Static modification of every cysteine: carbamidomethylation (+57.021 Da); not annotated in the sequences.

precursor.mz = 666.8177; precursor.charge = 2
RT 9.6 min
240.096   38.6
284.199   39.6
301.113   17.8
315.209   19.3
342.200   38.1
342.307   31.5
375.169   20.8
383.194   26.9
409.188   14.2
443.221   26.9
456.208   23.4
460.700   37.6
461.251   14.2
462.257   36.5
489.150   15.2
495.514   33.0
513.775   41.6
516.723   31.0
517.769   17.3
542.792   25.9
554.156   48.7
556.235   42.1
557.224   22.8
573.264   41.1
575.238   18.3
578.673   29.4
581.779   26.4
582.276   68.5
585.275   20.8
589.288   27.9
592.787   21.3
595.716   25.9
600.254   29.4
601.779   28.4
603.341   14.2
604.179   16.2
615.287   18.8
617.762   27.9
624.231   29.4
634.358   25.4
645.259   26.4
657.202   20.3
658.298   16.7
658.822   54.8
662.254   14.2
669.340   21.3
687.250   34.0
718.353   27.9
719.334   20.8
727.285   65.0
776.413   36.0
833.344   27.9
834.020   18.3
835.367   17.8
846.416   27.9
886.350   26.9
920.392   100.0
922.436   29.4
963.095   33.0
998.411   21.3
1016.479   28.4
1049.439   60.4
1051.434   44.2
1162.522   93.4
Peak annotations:
  284.199 b3
  342.200 internal VLE
  443.221 y4-NH3
  460.700 y8^2
  589.288 y5
  615.287 b6
  658.298 prec-NH3^2
  920.392 y8
  1049.439 y9
  1162.522 y10
Best hit: AVLESDEEQGQK 90%
Mods: none | Calculated monoisotopic mass: 1331.6205 Da | Backbone bonds with an ion: 5 of 11 | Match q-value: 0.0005 | Observed mass: 1331.621 Da

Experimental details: The biological source of the sample is Ovis aries. Digestion: trypsin. Instrument | timsTOF Pro.